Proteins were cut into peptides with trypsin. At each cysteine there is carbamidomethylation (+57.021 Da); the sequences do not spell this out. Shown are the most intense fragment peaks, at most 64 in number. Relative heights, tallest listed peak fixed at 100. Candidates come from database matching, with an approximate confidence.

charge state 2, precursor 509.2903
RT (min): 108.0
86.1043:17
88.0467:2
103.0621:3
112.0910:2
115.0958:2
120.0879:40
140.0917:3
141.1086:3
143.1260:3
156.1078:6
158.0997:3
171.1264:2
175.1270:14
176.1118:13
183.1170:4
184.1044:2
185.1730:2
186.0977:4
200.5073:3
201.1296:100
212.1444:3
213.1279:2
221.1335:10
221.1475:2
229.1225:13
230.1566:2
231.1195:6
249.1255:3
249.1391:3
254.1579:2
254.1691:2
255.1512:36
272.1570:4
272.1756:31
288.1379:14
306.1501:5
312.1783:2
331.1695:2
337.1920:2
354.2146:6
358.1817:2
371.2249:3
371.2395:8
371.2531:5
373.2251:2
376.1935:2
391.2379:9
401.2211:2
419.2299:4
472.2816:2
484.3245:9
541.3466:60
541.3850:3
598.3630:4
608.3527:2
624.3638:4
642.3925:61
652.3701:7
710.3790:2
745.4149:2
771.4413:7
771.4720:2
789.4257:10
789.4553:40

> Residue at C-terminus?
Arginine, symbol R.

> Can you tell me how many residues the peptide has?
The peptide has 9 residues.

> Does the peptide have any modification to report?
Negative.

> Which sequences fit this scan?
DIFTGIVPR
Match probability: 99%

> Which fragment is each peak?
201.13 a2, 229.12 b2, 249.13 int FT, 254.16 y2-H2O, 255.15 y2-NH3, 272.16 int TGI, 272.18 y2, 288.14 int FTG-H2O, 306.15 int FTG, 354.21 y3-NH3, 358.18 b3-H2O, 371.22 int TGIV, 371.24 y3, 376.19 b3, 419.23 int IFTG, 484.32 y4, 541.35 y5, 624.36 y6-H2O, 642.39 y6, 771.44 y7-H2O, 789.46 y7